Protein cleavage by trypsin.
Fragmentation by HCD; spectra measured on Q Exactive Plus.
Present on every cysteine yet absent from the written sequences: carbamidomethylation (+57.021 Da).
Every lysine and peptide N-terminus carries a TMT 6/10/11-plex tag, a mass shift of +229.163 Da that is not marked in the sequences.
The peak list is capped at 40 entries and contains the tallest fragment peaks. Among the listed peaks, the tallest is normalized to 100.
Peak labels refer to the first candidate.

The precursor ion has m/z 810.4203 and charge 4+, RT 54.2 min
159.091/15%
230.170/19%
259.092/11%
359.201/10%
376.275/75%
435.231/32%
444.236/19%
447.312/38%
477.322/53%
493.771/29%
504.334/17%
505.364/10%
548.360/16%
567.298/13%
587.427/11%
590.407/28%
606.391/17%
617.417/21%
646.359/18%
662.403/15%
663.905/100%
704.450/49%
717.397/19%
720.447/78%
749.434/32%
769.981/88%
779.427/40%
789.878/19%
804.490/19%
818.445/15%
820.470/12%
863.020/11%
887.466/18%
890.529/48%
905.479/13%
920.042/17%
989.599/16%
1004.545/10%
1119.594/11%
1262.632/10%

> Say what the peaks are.
ion	m/z
cleaved tag	230.170
y1	376.275
y2	447.312
y3	548.360
b4	646.359
y4	662.403
b5	717.397
y5	749.434
b6	818.445
y6	820.470
b7-H2O	887.466
b7	905.479
b8	1004.545
y9	1119.594
b10	1262.632

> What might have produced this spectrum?
1) TSEVATSVEEMNATVLEVANNASNTAK	high, 99%

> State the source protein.
PAS domain-containing protein (E8L03_18510, A0ABX6NJG5), residues 526 to 552 (other genes whose proteins hold it: 1).

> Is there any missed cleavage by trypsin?
No site was missed.

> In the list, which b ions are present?
b4, b5, b6, b7, b8 and b10.